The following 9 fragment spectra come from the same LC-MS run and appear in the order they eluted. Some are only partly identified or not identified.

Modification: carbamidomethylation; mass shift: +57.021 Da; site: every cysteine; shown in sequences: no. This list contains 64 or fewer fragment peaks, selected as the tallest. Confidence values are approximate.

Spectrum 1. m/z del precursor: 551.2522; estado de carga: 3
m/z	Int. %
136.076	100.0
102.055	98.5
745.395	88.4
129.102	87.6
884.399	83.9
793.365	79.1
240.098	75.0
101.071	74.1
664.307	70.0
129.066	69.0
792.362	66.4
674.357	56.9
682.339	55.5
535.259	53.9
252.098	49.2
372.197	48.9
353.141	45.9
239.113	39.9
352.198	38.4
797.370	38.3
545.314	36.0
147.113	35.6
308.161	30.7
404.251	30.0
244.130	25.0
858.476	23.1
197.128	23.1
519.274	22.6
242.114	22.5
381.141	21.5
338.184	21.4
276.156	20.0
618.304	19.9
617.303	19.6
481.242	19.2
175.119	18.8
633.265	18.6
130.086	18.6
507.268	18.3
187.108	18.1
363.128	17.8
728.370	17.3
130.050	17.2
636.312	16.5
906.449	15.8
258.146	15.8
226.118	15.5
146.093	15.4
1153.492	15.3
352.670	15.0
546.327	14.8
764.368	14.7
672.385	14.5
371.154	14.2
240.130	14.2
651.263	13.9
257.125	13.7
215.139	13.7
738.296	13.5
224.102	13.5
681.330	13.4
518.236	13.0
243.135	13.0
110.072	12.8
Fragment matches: a1 (101.071); E immonium (102.055); y1-18 (129.102); y1-17 (130.086); Y immonium (136.076); y1 (147.113); b2-18 (239.113); b2-17 (240.098); b2 (257.125); y2-18 (258.146); y2 (276.156); b3-18 (352.198); y3 (404.251); b4-18 (481.242); y4 (519.274); y11-17^2 (633.265); y5 (682.339); y6 (797.370); y7 (884.399); y10 (1153.492)
Sequence: QQIED[-18.0106]ATSDYDKEK
Probability correct: 0.50
Next best: QQIEDAT[-18.0106]SDYDKEK [0.30]; none of these [0.20]
Same sequence; the site is what is uncertain.
Neutral mass: 1650.735 Da

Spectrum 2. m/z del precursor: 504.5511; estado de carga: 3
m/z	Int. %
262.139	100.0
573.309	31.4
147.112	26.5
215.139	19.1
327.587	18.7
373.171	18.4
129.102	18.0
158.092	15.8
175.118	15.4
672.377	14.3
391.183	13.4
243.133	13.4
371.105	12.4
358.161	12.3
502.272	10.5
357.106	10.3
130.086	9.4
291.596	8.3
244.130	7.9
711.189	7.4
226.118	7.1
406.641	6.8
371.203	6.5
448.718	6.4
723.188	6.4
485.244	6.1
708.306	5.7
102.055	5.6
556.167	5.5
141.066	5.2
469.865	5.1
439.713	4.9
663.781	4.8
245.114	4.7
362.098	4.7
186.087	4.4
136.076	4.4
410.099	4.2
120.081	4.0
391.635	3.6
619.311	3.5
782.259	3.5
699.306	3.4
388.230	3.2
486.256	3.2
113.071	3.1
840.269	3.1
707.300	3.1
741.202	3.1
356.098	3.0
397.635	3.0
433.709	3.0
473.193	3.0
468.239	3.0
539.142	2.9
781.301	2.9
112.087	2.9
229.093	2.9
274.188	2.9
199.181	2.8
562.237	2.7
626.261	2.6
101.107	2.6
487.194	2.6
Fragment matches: none
Sequence: no confident match
Neutral mass: 1510.631 Da

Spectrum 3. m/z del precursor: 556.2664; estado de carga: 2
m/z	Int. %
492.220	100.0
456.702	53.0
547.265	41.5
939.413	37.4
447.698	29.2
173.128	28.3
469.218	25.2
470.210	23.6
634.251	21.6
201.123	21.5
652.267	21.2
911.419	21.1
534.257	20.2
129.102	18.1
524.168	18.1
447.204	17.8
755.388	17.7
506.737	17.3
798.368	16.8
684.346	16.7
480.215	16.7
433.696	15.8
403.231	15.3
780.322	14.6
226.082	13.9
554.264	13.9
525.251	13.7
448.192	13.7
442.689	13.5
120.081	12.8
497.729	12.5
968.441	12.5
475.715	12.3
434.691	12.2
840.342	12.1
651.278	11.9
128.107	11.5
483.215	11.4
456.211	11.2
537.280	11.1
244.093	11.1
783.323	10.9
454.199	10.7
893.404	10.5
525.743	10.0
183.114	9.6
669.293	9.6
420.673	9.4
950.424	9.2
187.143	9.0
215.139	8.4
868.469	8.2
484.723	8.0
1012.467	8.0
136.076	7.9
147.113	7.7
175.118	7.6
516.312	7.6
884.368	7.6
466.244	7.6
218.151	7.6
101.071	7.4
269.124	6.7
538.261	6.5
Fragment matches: Q immonium (101.071); y1-18 (129.102); y1 (147.113); a2 (173.128); b2-18 (183.114); b2 (201.123); y2 (218.151); y4 (403.231); y8-18^2 (447.204); y8-17^2 (447.698); y8^2 (456.211); y9-18^2 (497.729); y9^2 (506.737); y5 (516.312); parent-18^2 (547.265); y6-18 (651.278); y6-17 (652.267); y6 (669.293); y7-18 (780.322); y8-18 (893.404); y8 (911.419); y9 (1012.467)
Sequence: VTLEDLGQAK, carrying a calcium ion in place of two protons (+37.947 Da) at an undetermined site
Probability correct: 0.90
Neutral mass: 1110.518 Da

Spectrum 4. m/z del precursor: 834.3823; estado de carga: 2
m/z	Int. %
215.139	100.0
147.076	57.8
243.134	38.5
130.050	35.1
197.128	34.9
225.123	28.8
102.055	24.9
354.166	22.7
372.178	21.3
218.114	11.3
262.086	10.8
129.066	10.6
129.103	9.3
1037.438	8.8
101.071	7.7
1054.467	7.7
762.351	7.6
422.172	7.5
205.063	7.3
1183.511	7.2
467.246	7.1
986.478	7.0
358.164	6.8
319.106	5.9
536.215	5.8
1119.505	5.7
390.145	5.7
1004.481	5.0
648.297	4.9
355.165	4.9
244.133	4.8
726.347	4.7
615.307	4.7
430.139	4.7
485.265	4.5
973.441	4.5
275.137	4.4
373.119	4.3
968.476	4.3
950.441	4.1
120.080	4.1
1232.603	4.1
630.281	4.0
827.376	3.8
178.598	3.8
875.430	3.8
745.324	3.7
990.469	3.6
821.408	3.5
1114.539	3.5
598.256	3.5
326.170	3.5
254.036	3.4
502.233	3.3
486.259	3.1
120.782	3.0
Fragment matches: Q immonium (101.071); a1 (102.055); F immonium (120.080); y1-18 (129.066); y1-17 (130.050); y1 (147.076); int. M[+15.9949]G (205.063); a2 (215.139); y2 (218.114); b2-18 (225.123); b2 (243.134); int. NM[+15.9949] (262.086); y3 (275.137); int. NM[+15.9949]G (319.106); b3-18 (354.166); int. LED (358.164); b3 (372.178); int. QNM[+15.9949] (390.145); y4 (422.172); b4-18 (467.246); b4 (485.265); int. LEDK (486.259); y5 (536.215); b8-18 (986.478); y9-64 (990.469); b8 (1004.481); y9-17 (1037.438); y9 (1054.467); b9-18 (1114.539); y10-64 (1119.505); y10 (1183.511)
Sequence: EIELEDKFQNM[+15.9949]GAQ
Probability correct: 0.99
Mods: oxidation on M11 | Chemical formula: C70H110N18O27S | Neutral mass: 1666.750 Da

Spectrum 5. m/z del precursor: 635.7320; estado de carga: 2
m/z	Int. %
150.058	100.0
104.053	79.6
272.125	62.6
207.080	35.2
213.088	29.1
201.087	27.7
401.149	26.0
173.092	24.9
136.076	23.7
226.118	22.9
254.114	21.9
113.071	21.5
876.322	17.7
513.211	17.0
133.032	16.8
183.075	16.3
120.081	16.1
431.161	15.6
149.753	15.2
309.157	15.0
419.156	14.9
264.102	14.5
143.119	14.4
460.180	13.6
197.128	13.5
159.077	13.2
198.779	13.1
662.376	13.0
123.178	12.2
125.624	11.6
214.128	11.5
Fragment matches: M immonium (104.053); y1 (150.058); a2 (173.092); b2-18 (183.075); b2 (201.087); y2 (207.080); int. PD (213.088); b3-18 (254.114); y3 (264.102); b3 (272.125); b4-18 (401.149); b4 (419.156); int. AM[+15.9949]PD (431.161); b9 (876.322)
Sequence: EAAM[+15.9949]PDMGGMGGM
Probability correct: 0.98
Mods: oxidation on M4 | Chemical formula: C48H79N13O19S4 | Neutral mass: 1269.449 Da

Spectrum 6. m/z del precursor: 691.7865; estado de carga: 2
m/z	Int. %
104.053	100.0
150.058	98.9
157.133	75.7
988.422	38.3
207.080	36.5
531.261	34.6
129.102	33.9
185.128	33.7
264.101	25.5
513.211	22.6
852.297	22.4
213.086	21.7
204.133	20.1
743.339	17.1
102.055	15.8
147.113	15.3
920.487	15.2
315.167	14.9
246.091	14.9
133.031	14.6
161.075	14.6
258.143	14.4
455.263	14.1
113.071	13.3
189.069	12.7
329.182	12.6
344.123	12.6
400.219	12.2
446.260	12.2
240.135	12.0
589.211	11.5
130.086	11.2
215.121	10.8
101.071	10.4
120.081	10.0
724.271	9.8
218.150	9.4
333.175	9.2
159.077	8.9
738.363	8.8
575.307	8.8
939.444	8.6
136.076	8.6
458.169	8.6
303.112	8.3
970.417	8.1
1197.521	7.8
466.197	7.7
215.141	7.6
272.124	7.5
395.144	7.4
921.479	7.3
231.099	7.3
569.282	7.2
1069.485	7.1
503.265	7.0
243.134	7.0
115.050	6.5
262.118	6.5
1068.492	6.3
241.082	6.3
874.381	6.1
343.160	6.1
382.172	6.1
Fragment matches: E immonium (102.055); M immonium (104.053); int. GG (115.050); y1 (150.058); y2-18 (189.069); y2 (207.080); int. PD (213.086); b2-18 (240.135); y3-18 (246.091); b2 (258.143); y3 (264.101); int. EAA (272.124); int. GGMG (303.112); b3 (329.182); y4 (395.144); b4 (400.219); int. PDMGG (458.169); a5 (503.265); b5 (531.261); int. PDMGGM (589.211); b7 (743.339); y9 (852.297); b8 (874.381); b10-18 (970.417); b10 (988.422)
Sequence: KEAAMPDMGGMGGM
Probability correct: 0.90
Mods: none | Chemical formula: C54H91N15O19S4 | Neutral mass: 1381.558 Da

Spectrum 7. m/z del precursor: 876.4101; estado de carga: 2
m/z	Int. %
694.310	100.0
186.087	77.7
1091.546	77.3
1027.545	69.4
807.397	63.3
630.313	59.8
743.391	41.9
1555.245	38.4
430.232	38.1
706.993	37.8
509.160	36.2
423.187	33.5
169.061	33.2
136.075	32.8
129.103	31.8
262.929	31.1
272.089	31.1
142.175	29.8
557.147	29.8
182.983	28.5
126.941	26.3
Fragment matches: y1-18 (129.103); b2-17 (169.061); b2 (186.087); y3 (423.187); y4-64 (430.232); y12-18^2 (630.313); y6 (694.310); y7-64 (743.391); y7 (807.397); y10-64 (1027.545); y10 (1091.546)
Sequence: ANSDSSVGNIIAEAM[+15.9949]EK
Probability correct: 0.90
Mods: oxidation on M15 | Chemical formula: C70H118N20O30S | Neutral mass: 1750.806 Da

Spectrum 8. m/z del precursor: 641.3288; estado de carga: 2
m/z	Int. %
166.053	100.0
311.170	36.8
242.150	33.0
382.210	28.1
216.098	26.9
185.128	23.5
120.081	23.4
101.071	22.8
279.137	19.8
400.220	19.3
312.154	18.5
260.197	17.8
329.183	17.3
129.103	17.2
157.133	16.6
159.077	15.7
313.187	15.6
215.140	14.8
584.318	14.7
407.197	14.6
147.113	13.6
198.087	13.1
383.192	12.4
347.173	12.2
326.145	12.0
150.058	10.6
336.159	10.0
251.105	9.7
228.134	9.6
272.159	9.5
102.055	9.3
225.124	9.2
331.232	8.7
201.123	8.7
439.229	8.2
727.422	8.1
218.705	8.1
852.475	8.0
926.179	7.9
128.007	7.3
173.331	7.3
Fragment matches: Q immonium (101.071); y1-64 (102.055); F immonium (120.081); b2 (159.077); y1 (166.053); y2-64 (215.140); int. VAG (228.134); int. AGL (242.150); b3 (272.159); y2 (279.137); int. ALQ (313.187); int. AASV (329.183); y3 (336.159); int. QFA (347.173); b4-18 (382.210); b4-17 (383.192); b4 (400.220); y4 (407.197)
Sequence: SALQFAASVAGLM[+15.9949]
Probability correct: 0.99
Mods: oxidation on M13 | Chemical formula: C56H92N14O18S | Neutral mass: 1280.643 Da

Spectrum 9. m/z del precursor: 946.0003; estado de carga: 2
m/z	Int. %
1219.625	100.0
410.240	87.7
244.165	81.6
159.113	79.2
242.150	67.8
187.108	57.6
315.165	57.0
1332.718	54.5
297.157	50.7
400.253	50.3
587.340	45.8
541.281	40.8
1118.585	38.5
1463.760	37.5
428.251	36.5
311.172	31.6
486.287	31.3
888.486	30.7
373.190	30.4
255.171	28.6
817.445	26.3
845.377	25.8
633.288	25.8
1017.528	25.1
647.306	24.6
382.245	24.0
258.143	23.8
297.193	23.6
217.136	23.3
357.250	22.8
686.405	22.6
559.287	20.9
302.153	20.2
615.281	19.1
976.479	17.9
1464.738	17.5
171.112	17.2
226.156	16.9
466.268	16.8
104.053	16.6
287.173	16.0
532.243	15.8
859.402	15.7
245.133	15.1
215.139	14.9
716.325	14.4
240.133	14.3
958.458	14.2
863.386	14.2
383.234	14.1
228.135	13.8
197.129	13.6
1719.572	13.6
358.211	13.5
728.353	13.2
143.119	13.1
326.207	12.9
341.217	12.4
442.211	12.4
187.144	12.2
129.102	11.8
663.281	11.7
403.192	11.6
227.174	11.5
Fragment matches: M immonium (104.053); y1-18 (129.102); int. VA-28 (143.119); a2 (159.113); int. VA (171.112); b2 (187.108); int. IT-28 (187.144); int. IT-18 (197.129); int. IT (215.139); int. LM-28 (217.136); y2-18 (226.156); int. VAG (228.135); b3-18 (240.133); int. AGL (242.150); y2 (244.165); int. LM (245.133); b3 (258.143); a4 (287.173); b4-18 (297.157); int. GLM (302.153); b4 (315.165); int. VAGL (341.217); y3 (357.250); int. AGLM (373.190); a5 (400.253); b5-18 (410.240); b5 (428.251); y4 (486.287); b6-18 (541.281); b6 (559.287); y5 (587.340); y6 (686.405); y7 (817.445); y8 (888.486); y9 (1017.528); y10 (1118.585); y11 (1219.625); y12 (1332.718); y13 (1463.760)
Sequence: SVAGLMITTEAMVTELPK
Probability correct: 0.99
Mods: none | Chemical formula: C82H143N19O27S2 | Neutral mass: 1889.986 Da

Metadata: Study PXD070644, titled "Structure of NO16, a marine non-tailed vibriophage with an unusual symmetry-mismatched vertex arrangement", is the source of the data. Species listed for the study: Vibrio anguillarum and Elsinorevirus NO16. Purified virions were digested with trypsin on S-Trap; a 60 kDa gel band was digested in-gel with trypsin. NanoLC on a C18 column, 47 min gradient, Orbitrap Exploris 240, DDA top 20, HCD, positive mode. Sample details: material: SDS-PAGE gel band (60 kDa) of purified phage preparation; extract: in-gel trypsin digestion. The proteins had been digested by trypsin. The spectra come from Orbitrap Exploris 240, and fragmentation was by HCD.